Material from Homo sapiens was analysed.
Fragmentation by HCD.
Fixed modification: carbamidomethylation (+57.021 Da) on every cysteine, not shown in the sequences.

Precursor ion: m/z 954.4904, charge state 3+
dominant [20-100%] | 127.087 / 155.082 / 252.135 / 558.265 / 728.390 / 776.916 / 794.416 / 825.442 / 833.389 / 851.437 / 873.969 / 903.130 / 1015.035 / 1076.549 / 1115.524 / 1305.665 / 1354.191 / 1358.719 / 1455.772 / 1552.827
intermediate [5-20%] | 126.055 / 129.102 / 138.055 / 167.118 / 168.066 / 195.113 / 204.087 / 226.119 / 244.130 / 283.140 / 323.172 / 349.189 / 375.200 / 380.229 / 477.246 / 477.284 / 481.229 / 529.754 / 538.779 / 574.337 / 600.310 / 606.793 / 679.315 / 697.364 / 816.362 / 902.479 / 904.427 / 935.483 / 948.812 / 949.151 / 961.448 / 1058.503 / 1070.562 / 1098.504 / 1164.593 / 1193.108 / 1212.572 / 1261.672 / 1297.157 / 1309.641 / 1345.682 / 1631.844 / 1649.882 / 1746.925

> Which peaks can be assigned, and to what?
m/z 127.087: a2
m/z 129.102: y1-H2O
m/z 155.082: b2
m/z 167.118: int(PP-CO)
m/z 195.113: int(PP)
m/z 226.119: int(PQ)
m/z 244.130: y2-NH3
m/z 252.135: b3
m/z 283.140: int(PQG)
m/z 323.172: int(PPQ)
m/z 349.189: b4
m/z 375.200: y4
m/z 380.229: int(PPGK)
m/z 477.246: b5
m/z 477.284: int(PPPGK)
m/z 538.779: y11++
m/z 574.337: int(PPPPGK)
m/z 600.310: y6
m/z 697.364: y7
m/z 728.390: y15++
m/z 776.916: y16++
m/z 794.416: y8
m/z 816.362: b9-NH3
m/z 825.442: y17++
m/z 833.389: b9
m/z 851.437: y9
m/z 873.969: y18++
m/z 902.479: y19++
m/z 903.130: y28+++
m/z 935.483: y29+++
m/z 948.812: precursor-NH3+++
m/z 949.151: precursor-NH3+++ M+1
m/z 1015.035: y21++
m/z 1058.503: b11
m/z 1076.549: y11
m/z 1098.504: b12-NH3
m/z 1115.524: b12
m/z 1164.593: y24++
m/z 1193.108: y25++
m/z 1212.572: b13
m/z 1261.672: y13
m/z 1297.157: y27-NH3++
m/z 1305.665: y27++
m/z 1309.641: b14
m/z 1345.682: y28-NH3++
m/z 1354.191: y28++
m/z 1358.719: y14
m/z 1455.772: y15
m/z 1552.827: y16
m/z 1649.882: y17
m/z 1746.925: y18

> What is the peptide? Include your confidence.
GPPPQGGNQPQGPPPPPGKPQGPPPQGGNK (good); or PGPPQGGNQPQGPPPPPGKPQGPPPQGGNK (speculative)
These differ by one swap of neighbours.